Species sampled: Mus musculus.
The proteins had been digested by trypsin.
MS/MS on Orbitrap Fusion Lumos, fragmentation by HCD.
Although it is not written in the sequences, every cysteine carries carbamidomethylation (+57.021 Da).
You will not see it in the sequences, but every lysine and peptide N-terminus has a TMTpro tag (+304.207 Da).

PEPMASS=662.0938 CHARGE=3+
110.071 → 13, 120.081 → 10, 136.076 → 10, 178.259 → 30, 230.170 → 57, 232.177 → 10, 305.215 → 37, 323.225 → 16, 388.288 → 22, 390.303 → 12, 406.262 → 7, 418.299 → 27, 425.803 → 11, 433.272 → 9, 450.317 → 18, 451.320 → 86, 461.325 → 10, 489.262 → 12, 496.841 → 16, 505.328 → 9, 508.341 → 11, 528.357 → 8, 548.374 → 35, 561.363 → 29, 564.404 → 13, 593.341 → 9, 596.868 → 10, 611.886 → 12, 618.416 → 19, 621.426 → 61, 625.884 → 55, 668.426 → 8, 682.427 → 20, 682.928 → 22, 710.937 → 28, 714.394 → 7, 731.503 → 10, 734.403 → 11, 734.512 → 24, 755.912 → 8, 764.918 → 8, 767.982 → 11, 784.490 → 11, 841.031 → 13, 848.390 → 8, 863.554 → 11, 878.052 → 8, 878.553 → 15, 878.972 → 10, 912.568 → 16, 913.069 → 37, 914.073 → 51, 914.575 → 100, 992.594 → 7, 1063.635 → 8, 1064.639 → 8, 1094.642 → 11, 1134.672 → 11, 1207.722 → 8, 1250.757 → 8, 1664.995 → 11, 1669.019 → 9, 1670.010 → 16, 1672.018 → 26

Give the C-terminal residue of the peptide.
The residue is lysine (K).

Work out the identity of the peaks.
451.32 -> y1+ +K, 564.40 -> y2+ +I, 621.43 -> y3+ +G, 734.51 -> y4+ +I, 863.55 -> y5+ +E, 992.59 -> y6+ +E, 1063.64 -> y7+ +A, 1134.67 -> y8+ +A, 418.30 -> b1+ +L, 425.80 -> b2++ +K, 461.33 -> b3++ +A, 496.84 -> b4++ +A, 561.36 -> b5++ +E, 1250.76 -> b6+ +E, 625.88 -> b6++, 682.43 -> b7++ +I, 710.94 -> b8++ +G, 390.30 -> a1+, 305.22 -> cleaved tag, 682.93 -> b7++ 13C, 1064.64 -> y7+ 13C

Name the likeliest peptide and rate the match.
1) LKAAEEIGIK (firm, 99%)

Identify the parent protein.
C-1-tetrahydrofolate synthase, cytoplasmic (Mthfd1, Q922D8), residues 57 to 66.